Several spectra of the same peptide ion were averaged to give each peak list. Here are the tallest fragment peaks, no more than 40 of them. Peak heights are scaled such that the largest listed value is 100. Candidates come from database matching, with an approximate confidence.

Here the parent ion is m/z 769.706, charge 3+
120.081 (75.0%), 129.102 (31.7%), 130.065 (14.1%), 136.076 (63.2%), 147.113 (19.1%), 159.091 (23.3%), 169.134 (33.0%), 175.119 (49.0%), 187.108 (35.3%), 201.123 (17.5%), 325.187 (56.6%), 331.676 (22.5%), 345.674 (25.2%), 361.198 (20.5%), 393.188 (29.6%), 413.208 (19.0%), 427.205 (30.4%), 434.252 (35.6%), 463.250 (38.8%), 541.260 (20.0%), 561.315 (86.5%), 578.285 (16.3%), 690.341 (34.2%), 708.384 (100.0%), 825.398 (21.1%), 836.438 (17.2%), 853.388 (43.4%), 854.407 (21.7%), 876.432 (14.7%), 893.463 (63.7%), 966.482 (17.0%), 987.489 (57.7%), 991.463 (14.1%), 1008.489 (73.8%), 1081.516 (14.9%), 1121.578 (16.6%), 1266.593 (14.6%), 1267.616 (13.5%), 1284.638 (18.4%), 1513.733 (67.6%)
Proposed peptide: M[+15.9949]SVPVQHPMYIDGQFVTWR
Probability: 0.98
Molecular formula: C105H155N27O28S2
Theoretical neutral mass: 2306.0976 Da
Matched intensity: 63%
From protein: Lactaldehyde dehydrogenase (aldA, P25553)
Protein's organism: Escherichia coli
Marked peaks:
  120.081 imm(F)
  136.076 imm(Y)
  159.091 imm(W)
  175.119 y1
  187.108 int. SV
  201.123 int. VT
  325.187 int. PVQ
  361.198 y2
  561.315 y4
  690.341 int. PVQHPM
  708.384 y5
  825.398 y13(2+)
  836.438 y6
  876.432 y7-NH3
  893.463 y7
  987.489 y16(2+)
  991.463 y8-NH3
  1008.489 y8
  1121.578 y9
  1267.616 y10-NH3
  1284.638 y10

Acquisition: The sample is from Escherichia coli. How were the ions fragmented? By HCD.